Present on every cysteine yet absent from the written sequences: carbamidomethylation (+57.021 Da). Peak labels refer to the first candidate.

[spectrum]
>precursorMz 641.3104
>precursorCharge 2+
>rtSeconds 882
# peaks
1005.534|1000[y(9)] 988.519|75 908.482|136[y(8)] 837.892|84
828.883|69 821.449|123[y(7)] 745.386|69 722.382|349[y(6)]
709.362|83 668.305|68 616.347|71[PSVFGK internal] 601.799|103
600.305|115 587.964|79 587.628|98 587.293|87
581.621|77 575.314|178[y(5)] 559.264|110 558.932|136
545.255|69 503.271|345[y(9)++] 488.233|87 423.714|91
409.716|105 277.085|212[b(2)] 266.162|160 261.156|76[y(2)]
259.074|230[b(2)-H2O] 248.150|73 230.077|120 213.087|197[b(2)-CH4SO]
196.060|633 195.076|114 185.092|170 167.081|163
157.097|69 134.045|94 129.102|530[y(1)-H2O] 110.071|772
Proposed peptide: EM[Oxidation]PSVFGKENK (confident)
Mods: oxidation on M2 | Calculated mass: 1280.6071 Da | Error: -0.7 ppm | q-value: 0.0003 | Measured neutral mass: 1280.606 Da | Order not fixed by the main ion series: E1-M2, G7-E9, N10-K11

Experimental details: The sample was taken from Homo sapiens. Experimental condition: material: right atrium biopsy; clinical group: mitral valve regurgitation; fraction: 10. Proteolysis was carried out with trypsin. Fragmentation: HCD; instrument: Q Exactive.